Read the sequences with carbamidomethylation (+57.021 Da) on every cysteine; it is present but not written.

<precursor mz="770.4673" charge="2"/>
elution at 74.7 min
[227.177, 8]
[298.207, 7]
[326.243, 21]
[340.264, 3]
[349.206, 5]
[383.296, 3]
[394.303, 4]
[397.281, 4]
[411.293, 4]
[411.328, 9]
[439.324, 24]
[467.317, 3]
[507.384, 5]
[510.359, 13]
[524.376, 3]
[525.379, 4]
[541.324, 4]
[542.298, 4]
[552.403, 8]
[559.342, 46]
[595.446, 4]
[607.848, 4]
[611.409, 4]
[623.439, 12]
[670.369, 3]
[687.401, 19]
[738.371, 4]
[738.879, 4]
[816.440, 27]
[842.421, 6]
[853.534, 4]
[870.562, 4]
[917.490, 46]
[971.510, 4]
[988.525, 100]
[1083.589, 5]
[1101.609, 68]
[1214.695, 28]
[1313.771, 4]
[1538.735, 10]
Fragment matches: 349.206 (y3), 559.342 (y5), 687.401 (y6), 816.440 (y7), 917.490 (y8), 988.525 (y9), 1101.609 (y10), 1214.695 (y11), 607.848 (y11++), 1313.771 (y12), 227.177 (b2), 326.243 (b3), 439.324 (b4), 552.403 (b5), 623.439 (b6), 853.534 (b8), 541.324 (y5-H2O), 670.369 (y6-NH3), 971.510 (y9-NH3), 1083.589 (y10-H2O), 542.298 (y10-H2O++), 411.328 (a4), 397.281 (int(VILA))
Sequence: LLVILATEQPLTTK [very high]
PTMs: none
Error: -5.4 ppm
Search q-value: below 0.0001
Protein: Nucleotide exchange factor SIL1 (SIL1, Q32KV6)
Location: 274-287
Taxon: Bos taurus
Residues whose order the peaks leave open: P10-L11, T12-K14

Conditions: Taxon: Bos taurus. Conditions of this sample: material: pool of 4 embryos; time: 8-12 cell stage. Proteolytic enzyme: trypsin. Acquisition instrument: timsTOF.